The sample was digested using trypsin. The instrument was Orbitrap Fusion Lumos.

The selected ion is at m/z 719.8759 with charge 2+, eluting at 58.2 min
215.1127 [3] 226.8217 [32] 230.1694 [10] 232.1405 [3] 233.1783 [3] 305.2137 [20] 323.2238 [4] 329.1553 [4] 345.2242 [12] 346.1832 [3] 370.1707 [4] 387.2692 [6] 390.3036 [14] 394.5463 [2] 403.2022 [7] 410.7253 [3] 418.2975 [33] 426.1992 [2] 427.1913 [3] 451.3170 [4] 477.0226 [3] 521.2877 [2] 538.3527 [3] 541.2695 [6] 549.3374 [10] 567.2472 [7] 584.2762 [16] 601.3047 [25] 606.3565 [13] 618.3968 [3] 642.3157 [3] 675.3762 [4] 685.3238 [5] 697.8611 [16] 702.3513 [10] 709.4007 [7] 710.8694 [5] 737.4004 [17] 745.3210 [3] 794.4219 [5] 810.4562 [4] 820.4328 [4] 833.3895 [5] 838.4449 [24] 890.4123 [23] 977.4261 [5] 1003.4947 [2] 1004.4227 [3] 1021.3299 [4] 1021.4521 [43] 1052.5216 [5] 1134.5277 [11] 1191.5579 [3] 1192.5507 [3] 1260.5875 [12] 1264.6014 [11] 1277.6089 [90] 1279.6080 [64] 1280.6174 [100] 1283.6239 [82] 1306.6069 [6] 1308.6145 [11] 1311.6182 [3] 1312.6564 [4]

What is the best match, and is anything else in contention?
[+304.2071]-LMGMTPTGNGR 99%

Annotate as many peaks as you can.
{"232.1405": "y2", "346.1832": "y3", "403.2022": "y4", "601.3047": "y6", "702.3513": "y7", "833.3895": "y8", "890.4123": "y9", "1021.4521": "y10", "418.2975": "b1", "549.3374": "b2", "606.3565": "b3", "737.4004": "b4", "838.4449": "b5", "215.1127": "y2-17", "329.1553": "y3-17", "584.2762": "y6-17", "685.3238": "y7-17", "1004.4227": "y10-17", "820.4328": "b5-18", "390.3036": "a1", "709.4007": "a4", "810.4562": "a5", "710.8694": "precursor-18^2", "370.1707": "int PTGN", "427.1913": "int PTGNG", "305.2137": "tag ion"}

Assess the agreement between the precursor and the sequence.
The mass error is -1.4 ppm, as the calculated m/z is 719.8769.